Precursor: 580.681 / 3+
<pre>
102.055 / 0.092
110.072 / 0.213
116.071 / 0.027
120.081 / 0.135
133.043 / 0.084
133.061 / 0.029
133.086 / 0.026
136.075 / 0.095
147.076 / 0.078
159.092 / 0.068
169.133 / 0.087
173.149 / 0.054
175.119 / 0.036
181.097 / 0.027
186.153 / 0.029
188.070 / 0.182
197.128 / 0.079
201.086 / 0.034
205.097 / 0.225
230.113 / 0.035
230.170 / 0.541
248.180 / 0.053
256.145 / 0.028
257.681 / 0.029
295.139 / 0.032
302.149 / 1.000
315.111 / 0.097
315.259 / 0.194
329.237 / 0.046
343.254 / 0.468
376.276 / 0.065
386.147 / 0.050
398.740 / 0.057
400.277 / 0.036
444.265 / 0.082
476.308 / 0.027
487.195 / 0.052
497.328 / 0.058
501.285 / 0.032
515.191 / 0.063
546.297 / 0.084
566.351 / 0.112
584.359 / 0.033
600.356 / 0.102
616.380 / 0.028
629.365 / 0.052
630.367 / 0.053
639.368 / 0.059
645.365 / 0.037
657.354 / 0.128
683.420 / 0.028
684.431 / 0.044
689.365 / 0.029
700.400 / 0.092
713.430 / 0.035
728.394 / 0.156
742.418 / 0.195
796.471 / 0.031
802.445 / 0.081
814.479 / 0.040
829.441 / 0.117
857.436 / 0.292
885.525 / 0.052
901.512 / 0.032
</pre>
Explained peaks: 175.119 y1, 546.297 y6, 645.365 y7, 742.418 y8, 329.237 b1, 444.265 b2, 501.285 b3, 600.356 b4, 713.430 b5, 814.479 b6, 885.525 b7, 796.471 b6-H2O, 230.170 intact tag
Proposed peptides:
  (+229.16)-VN(+0.98)GVLTALPVSVAGGR (90%)
Modified residues: a TMT 6/10/11-plex tag on the N-terminus and deamidation on N2
Formula: C74[13C]4H135N20[15N]O23
Theoretical neutral mass: 1739.0144 Da
Share of listed intensity explained: 20%
Bonds covered: 11 of 15
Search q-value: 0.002
From protein: Fc gamma binding protein (FCGBP, A0A3Q2I7S8)
Measured neutral mass: 1739.021 Da
Residues whose order the peaks leave open: S11-G15

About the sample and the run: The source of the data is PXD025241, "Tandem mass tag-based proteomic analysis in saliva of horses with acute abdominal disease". Sample organism: Equus caballus. Sample details: material: saliva; mixed conditions: acute abdominal disease and healthy horses with pooled internal standard. Digestion was done with trypsin. Acquisition instrument: Q Exactive Plus.